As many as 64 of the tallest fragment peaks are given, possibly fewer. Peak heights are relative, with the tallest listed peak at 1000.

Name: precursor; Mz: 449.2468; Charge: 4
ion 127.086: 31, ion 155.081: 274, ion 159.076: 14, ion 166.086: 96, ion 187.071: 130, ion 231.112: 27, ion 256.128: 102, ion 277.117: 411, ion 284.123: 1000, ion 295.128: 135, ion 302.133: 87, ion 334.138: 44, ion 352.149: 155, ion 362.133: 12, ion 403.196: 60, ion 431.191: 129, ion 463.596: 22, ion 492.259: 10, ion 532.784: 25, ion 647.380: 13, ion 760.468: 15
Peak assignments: y5 647.380, y6 760.468
Putative peptide: QGTTPPIW[+15.9949]HLTDKKR
Certainty: 0.20
Alternative assignments: QGTTPPIWH[+15.9949]LTDKKR [0.10]
The site of the modification is ambiguous.

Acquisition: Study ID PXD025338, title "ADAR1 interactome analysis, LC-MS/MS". Source species: Homo sapiens. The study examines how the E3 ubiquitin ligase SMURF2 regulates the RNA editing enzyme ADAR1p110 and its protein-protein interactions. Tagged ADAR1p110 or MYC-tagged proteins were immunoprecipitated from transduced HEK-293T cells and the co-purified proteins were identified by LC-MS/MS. Sample conditions: strain: HEK-293T; material: cells. Enzymatic digestion was performed using trypsin. Fragment spectra were generated by HCD and measured on Q Exactive.